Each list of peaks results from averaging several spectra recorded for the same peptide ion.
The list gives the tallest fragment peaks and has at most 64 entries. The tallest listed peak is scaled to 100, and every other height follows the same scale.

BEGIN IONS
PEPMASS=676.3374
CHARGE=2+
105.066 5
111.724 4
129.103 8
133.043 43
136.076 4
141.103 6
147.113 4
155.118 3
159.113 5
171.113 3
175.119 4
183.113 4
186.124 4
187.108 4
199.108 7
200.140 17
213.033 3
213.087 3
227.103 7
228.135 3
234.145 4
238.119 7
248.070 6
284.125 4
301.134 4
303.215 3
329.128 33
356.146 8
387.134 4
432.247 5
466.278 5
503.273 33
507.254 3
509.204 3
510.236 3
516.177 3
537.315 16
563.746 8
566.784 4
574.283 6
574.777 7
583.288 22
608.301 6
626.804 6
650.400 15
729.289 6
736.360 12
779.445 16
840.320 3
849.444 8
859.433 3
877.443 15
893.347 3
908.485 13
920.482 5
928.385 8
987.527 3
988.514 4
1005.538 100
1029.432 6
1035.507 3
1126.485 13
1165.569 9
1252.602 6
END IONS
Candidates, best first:
1) VSC(cam)PEEIAYRK - 0.99
Modifications: carbamidomethylation on C3
Elemental formula: C58H94N16O19S
Bonds covered: 10 of 10
Order not fixed by the main ion series: none
Assigned peaks:
| m/z | ion |
|---|---|
| 1005.538 | y8+ |
| 133.043 | imm C(cam) |
| 329.128 | b3-H2O+ |
| 503.273 | y8++ |
| 583.288 | y9++ |
| 779.445 | y6+ |
| 537.315 | y4+ |
| 650.400 | y5+ |
| 908.485 | y7+ |
| 1165.569 | y9+ |
| 356.146 | internal PEE |
| 129.103 | y1-H2O+ |
| 574.777 | y9-NH3++ |
| 227.103 | internal PE |
| 199.108 | internal PE-CO |
| 574.283 | y9-H2O++ |
| 626.804 | y10++ |
| 1252.602 | y10+ |
| 248.070 | internal SC(cam) |
| 159.113 | a2+ |
| 466.278 | y3+ |
| 988.514 | y8-NH3+ |
| 187.108 | b2+ |
| 387.134 | internal C(cam)PE |
| 147.113 | y1+ |
| 136.076 | imm Y |
| 303.215 | y2+ |
| 987.527 | y8-H2O+ |
| 516.177 | internal C(cam)PEE |

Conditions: The analysed material came from Escherichia coli. The technique used to fragment the peptides was HCD.